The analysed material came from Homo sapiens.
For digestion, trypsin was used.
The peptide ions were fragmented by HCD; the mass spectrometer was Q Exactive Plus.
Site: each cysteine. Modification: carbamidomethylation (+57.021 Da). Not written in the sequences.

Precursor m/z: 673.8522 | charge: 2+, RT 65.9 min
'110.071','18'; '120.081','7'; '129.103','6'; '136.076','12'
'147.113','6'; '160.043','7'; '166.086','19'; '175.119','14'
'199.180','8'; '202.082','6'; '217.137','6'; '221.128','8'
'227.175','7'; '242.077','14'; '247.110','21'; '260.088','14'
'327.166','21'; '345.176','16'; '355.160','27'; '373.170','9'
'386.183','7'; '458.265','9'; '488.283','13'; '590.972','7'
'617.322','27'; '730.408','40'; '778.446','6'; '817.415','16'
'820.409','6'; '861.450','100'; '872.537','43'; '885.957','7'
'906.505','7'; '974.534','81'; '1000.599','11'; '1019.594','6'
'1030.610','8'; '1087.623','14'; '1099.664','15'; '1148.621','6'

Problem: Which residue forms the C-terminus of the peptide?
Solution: Arginine, symbol R.

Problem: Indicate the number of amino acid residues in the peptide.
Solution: Residues: 12.

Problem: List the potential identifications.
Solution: GN[Deamidated]SIIMLEALER
Certainty: secure, 98%
Could also be: n/a

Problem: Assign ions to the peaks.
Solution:
- y1, 175.12
- int II-CO, 199.18
- int II, 227.18
- b3-H2O, 242.08
- b3, 260.09
- a4, 345.18
- b4-H2O, 355.16
- b4, 373.17
- y4, 488.28
- y5, 617.32
- y6, 730.41
- y7, 861.45
- y8, 974.53
- y9, 1087.62

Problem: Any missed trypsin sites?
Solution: No site was missed.